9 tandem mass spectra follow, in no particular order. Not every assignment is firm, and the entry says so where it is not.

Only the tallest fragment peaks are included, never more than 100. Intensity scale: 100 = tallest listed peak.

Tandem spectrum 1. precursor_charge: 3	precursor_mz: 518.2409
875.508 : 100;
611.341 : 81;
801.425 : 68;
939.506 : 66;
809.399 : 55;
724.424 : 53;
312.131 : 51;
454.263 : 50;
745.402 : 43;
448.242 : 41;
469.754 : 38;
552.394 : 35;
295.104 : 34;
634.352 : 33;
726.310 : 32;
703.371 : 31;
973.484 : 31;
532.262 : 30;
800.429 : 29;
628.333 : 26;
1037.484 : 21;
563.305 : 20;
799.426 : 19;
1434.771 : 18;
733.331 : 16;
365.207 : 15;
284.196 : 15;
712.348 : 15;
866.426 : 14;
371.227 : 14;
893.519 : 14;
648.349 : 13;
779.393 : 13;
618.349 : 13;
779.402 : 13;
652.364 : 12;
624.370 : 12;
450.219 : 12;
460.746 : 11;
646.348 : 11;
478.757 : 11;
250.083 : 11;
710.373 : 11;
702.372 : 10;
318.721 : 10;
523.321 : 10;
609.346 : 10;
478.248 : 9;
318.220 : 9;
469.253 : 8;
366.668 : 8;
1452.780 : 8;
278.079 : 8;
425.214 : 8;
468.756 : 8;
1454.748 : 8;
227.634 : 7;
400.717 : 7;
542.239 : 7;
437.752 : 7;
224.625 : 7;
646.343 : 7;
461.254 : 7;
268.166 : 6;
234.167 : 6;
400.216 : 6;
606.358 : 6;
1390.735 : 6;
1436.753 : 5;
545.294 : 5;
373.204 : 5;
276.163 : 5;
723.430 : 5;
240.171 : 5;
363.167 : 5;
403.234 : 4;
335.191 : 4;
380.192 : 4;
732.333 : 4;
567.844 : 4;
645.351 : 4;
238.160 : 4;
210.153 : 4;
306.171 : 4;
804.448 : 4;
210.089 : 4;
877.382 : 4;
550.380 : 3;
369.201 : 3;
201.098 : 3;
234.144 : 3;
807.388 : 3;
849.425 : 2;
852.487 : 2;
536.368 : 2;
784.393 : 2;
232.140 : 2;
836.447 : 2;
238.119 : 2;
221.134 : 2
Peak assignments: 232.140 -> y(2) +GR, 542.239 -> y(4) +YM(ox), 712.348 -> y(6) +GI, 809.399 -> y(7) +P, 365.207 -> b(3) +RAH, 648.349 -> y(6)-CH4SO, 745.402 -> y(7)-CH4SO, 448.242 -> b(4)-H3PO4, 224.625 -> b(4)-H3PO4++, 545.294 -> b(5)-H3PO4, 646.343 -> b(6)-H3PO4, 726.310 -> b(6)-H2O, 800.429 -> b(8)-H3PO4, 400.717 -> b(8)-H3PO4++
Proposed sequence: RAHT(ph)PTPGIYM(ox)GR [0.85]
Molecular formula: C63H102N21O21PS

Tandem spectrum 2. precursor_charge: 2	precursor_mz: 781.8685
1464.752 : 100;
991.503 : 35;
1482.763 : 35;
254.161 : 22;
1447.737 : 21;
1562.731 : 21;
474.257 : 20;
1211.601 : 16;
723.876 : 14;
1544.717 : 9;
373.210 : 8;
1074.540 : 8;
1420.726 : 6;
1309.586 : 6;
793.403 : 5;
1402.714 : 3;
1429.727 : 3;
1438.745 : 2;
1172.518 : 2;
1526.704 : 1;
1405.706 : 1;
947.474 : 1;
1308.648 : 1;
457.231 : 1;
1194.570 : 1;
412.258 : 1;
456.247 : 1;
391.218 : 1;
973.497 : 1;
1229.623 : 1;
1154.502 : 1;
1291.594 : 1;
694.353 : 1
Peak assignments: 793.403 -> y(7), 991.503 -> y(9) +PT, 1172.518 -> y(10) +T(ph), 1309.586 -> y(11) +H, 254.161 -> b(2) +RP, 391.218 -> b(3) +H, 973.497 -> y(9)-H2O, 1074.540 -> y(10)-H3PO4, 1154.502 -> y(10)-H2O, 1211.601 -> y(11)-H3PO4, 1308.648 -> y(12)-H3PO4, 373.210 -> b(3)-H2O, 474.257 -> b(4)-H3PO4, 1562.731 -> precursor
Proposed sequence: RPHT(ph)PTPGIYMGR [0.90]
Molecular formula: C65H104N21O20PS

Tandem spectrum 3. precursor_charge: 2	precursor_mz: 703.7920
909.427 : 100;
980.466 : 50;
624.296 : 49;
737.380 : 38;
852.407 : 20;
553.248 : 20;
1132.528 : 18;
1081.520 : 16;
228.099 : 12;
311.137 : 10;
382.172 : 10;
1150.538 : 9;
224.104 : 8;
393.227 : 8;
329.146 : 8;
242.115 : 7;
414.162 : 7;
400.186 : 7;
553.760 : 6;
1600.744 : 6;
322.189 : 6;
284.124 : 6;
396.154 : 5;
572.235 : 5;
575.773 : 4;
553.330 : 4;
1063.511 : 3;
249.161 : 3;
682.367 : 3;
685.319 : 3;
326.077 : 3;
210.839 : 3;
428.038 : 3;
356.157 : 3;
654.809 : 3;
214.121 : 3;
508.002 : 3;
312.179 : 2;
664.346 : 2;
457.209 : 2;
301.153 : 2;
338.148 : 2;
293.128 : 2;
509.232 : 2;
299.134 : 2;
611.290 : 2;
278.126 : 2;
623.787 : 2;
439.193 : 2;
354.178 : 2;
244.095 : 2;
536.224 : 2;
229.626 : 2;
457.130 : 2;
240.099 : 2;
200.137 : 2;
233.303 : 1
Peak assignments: 322.189 -> y(2) +FR, 393.227 -> y(3) +A, 624.296 -> y(5) +AC(cam), 737.380 -> y(6) +I, 852.407 -> y(7) +D, 909.427 -> y(8) +G, 980.466 -> y(9) +A, 1081.520 -> y(10) +T, 326.077 -> b(3) +SAS(ph), 1063.511 -> y(10)-H2O, 1150.538 -> y(11)-H3PO4, 575.773 -> y(11)-H3PO4++, 611.290 -> y(12)-H3PO4++, 228.099 -> b(3)-H3PO4, 329.146 -> b(4)-H3PO4, 400.186 -> b(5)-H3PO4, 457.209 -> b(6)-H3PO4, 572.235 -> b(7)-H3PO4, 685.319 -> b(8)-H3PO4, 654.809 -> precursor-H3PO4++, 244.095 -> internal AGD
Proposed sequence: SAS(ph)TAGDIAC(cam)AFR [0.98]
Molecular formula: C54H88N17O23PS

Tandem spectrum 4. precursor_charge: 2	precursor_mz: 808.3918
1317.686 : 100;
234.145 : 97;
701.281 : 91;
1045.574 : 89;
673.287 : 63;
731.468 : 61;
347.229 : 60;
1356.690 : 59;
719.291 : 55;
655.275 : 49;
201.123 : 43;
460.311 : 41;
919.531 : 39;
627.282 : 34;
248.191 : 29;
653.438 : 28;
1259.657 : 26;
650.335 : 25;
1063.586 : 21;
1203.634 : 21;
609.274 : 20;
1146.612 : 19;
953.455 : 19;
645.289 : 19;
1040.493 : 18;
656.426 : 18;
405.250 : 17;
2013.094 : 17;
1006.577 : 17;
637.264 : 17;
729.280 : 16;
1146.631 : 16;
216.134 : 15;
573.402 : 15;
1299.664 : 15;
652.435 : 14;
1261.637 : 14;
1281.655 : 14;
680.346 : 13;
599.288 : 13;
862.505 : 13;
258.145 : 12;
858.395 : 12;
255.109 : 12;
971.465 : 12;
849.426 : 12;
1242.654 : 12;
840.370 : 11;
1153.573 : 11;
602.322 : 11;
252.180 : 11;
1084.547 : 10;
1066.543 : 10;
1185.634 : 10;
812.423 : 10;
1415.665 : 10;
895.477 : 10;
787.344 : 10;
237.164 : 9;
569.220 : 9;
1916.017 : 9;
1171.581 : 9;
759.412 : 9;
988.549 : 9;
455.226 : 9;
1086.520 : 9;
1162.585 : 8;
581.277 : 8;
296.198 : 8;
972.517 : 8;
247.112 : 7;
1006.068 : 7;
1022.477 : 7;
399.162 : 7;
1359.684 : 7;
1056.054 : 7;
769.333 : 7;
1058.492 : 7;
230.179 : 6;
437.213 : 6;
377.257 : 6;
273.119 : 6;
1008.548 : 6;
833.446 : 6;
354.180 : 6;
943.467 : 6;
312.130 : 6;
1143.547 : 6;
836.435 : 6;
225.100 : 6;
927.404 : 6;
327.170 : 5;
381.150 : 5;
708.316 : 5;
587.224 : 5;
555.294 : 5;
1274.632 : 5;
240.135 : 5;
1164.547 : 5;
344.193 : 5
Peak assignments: 234.145 -> y(2) +SK, 347.229 -> y(3) +I, 460.311 -> y(4) +L, 573.402 -> y(5) +L, 731.468 -> y(7) +GT, 862.505 -> y(8) +M, 919.531 -> y(9) +G, 1086.520 -> y(10) +S(ph), 1143.547 -> y(11) +G, 1415.665 -> y(15), 201.123 -> b(2) +SL, 258.145 -> b(3) +G, 216.134 -> y(2)-H2O, 988.549 -> y(10)-H3PO4, 1045.574 -> y(11)-H3PO4, 1146.612 -> y(12)-H3PO4, 1203.634 -> y(13)-H3PO4, 602.322 -> y(13)-H3PO4++, 1317.686 -> y(15)-H3PO4, 240.135 -> b(3)-H2O, 354.180 -> b(5)-H2O, 455.226 -> b(6)-H2O, 787.344 -> b(10)-H3PO4, 1058.492 -> b(13)-H3PO4, 1171.581 -> b(14)-H3PO4, 759.412 -> precursor-H3PO4++, 273.119 -> internal GGGT
Proposed sequence: SLGGGTGS(ph)GMGTLLISK [0.70]; or SLGGGT(ph)GSGMGTLLISK [0.25]
Same sequence; the site is what is uncertain.

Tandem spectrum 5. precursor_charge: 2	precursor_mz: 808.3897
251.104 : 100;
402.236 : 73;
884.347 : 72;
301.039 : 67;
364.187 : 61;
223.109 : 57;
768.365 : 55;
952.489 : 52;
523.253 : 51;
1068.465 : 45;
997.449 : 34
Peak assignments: 402.236 -> y(4), 884.347 -> y(9), 997.449 -> y(10) +L, 1068.465 -> y(11) +A, 251.104 -> b(2) +SY, 364.187 -> b(3) +L, 223.109 -> a(2)
Proposed sequence: SYLLAALGGNSS(ph)PSAK [0.75]; or SYLLAALGGNS(ph)SPSAK [0.15]
Same sequence; the site is what is uncertain.

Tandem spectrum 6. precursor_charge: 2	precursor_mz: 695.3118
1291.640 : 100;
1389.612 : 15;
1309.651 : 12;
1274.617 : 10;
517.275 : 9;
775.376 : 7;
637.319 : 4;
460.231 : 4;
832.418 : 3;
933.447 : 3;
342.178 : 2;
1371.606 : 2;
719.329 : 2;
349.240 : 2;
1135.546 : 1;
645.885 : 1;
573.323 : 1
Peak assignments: 517.275 -> y(5), 719.329 -> y(7) +SD, 832.418 -> y(8) +I, 342.178 -> y(3)-NH3, 1135.546 -> y(11)-H3PO4, 460.231 -> b(4)-H3PO4, 573.323 -> b(5)-H3PO4, 775.376 -> b(7)-H3PO4, 933.447 -> b(9)-H3PO4, 1389.612 -> precursor
Proposed sequence: RGYT(ph)ISDSAPSR [0.90]
Molecular formula: C54H89N18O23P
Specificity: one end was not made by the enzyme

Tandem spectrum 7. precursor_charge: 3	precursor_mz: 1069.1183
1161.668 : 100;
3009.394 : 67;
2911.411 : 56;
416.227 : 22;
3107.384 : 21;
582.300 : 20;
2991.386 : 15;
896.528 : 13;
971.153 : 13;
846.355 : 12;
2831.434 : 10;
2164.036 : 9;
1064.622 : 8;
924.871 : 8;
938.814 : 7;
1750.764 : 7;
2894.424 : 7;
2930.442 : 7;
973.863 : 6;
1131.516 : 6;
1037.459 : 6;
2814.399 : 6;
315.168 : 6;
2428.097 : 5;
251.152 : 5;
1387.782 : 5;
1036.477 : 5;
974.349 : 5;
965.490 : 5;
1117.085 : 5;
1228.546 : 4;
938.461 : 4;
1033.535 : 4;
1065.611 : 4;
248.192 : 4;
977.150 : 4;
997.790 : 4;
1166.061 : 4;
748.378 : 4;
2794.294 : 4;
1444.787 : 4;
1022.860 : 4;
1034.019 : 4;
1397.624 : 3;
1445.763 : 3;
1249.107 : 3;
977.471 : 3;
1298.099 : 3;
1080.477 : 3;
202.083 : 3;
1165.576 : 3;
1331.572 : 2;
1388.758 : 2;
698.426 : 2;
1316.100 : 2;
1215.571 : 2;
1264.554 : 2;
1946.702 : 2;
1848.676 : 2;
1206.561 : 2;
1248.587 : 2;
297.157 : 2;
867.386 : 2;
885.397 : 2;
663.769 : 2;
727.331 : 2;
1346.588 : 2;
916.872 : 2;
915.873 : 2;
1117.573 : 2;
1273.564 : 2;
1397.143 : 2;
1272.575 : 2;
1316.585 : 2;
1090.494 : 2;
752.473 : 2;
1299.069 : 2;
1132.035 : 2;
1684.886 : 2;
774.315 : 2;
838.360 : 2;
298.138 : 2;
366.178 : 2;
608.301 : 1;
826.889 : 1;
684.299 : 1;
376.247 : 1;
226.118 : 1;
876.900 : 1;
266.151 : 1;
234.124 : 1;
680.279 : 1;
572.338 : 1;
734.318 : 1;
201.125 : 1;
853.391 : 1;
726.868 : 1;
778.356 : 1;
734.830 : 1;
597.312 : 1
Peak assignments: 698.426 -> y(6), 896.528 -> y(8) +PT, 1064.622 -> y(10) +PA, 1161.668 -> y(11) +P, 1387.782 -> y(13) +PE, 1444.787 -> y(14) +G, 1131.516 -> y(20)++, 416.227 -> b(4), 680.279 -> b(6) +PS(ph), 663.769 -> b(11)++, 1022.860 -> b(17)++, 572.338 -> y(11)-H2O++, 1034.019 -> y(19)-H3PO4++, 2164.036 -> y(20)-H3PO4, 2428.097 -> y(22)-H3PO4, 1346.588 -> y(24)-H3PO4++, 582.300 -> b(6)-H3PO4, 846.355 -> b(8)-H3PO4, 1228.546 -> b(11)-H3PO4, 1946.702 -> b(17)-H3PO4, 973.863 -> b(17)-H3PO4++, 1036.477 -> precursor-H3PO4+++, 266.151 -> internal PPA
Proposed sequence: SATRPS(ph)PS(ph)PERS(ph)S(ph)TGPEPPAPTPLLAER [0.40]; or SATRPS(ph)PS(ph)PERS(ph)ST(ph)GPEPPAPTPLLAER [0.25]; or SATRPS(ph)PS(ph)PERSS(ph)T(ph)GPEPPAPTPLLAER [0.25]
Same sequence; the site is what is uncertain.

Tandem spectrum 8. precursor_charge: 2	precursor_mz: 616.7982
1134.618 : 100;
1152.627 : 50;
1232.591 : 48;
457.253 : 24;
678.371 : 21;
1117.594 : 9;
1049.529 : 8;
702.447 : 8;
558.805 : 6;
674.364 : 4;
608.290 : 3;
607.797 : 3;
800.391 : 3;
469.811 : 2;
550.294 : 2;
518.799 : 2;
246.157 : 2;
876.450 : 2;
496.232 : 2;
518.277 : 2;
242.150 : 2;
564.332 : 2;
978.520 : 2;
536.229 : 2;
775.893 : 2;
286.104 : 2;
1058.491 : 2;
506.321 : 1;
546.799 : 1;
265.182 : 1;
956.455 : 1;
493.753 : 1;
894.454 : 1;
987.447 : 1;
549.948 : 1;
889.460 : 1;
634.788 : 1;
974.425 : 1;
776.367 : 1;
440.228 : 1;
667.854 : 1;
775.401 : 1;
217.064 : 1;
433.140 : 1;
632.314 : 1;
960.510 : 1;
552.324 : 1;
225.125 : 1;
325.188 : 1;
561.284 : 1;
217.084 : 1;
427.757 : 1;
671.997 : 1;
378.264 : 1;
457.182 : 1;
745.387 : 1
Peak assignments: 246.157 -> y(2) +AR, 457.253 -> y(4) +PN, 496.232 -> y(9)++, 242.150 -> b(2) +LQ, 552.324 -> b(5) +GPR, 987.447 -> b(9), 1058.491 -> b(10) +A, 440.228 -> y(4)-NH3, 974.425 -> y(9)-NH3, 225.125 -> b(2)-NH3, 678.371 -> b(7)-H3PO4, 889.460 -> b(9)-H3PO4, 960.510 -> b(10)-H3PO4, 607.797 -> precursor-H2O++, 608.290 -> precursor-NH3++, 1232.591 -> precursor
Proposed sequence: LQGPRGS(ph)PNAR [0.99]
Molecular formula: C47H82N19O18P
Specificity: one end was not made by the enzyme

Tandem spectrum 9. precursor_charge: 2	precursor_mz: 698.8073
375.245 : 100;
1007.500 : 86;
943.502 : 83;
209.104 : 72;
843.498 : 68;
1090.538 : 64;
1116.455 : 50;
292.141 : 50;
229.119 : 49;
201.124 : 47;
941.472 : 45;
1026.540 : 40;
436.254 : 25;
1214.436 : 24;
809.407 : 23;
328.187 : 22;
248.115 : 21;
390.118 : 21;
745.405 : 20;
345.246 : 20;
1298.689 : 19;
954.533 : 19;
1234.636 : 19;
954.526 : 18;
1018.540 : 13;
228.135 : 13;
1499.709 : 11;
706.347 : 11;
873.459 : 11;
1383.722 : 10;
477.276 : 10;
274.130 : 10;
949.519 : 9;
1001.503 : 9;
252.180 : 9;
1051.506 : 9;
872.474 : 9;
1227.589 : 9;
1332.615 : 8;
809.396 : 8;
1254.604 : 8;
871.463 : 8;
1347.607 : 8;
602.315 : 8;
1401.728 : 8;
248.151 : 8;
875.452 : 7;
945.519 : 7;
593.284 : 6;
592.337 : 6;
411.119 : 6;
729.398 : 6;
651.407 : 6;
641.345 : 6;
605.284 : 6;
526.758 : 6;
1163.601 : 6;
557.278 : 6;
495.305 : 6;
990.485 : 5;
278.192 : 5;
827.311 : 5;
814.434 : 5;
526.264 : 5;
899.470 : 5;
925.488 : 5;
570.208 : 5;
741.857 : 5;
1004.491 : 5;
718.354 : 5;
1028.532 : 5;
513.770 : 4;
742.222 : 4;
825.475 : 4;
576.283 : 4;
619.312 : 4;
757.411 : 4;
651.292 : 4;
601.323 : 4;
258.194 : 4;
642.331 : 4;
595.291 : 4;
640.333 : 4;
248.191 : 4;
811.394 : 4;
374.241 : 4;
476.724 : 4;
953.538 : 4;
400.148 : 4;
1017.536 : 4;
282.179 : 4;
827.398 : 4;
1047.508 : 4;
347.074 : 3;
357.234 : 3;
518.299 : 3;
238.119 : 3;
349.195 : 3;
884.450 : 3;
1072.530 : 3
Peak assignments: 809.396 -> y(7), 1007.500 -> y(9) +PT, 209.104 -> b(2) +AH, 390.118 -> b(3) +T(ph), 943.502 -> y(9)-CH4SO, 990.485 -> y(9)-NH3, 1090.538 -> y(10)-H3PO4, 1227.589 -> y(11)-H3PO4, 292.141 -> b(3)-H3PO4, 570.208 -> b(5)-H2O, 757.411 -> b(8)-H3PO4
Proposed sequence: AHT(ph)PTPGIYM(ox)GR [0.70]

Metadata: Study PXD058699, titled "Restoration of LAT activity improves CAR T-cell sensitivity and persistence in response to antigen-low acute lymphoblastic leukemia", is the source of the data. Derived from Homo sapiens. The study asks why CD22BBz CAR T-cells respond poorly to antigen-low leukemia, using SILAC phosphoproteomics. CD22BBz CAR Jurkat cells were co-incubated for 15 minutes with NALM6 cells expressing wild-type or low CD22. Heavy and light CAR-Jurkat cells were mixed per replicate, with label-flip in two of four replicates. The proteins were cleaved with trypsin. The mass spectrometer used for acquisition was Q Exactive HF-X. Processing: isotope clusters collapsed and converted to charge 1; other peaks left as measured.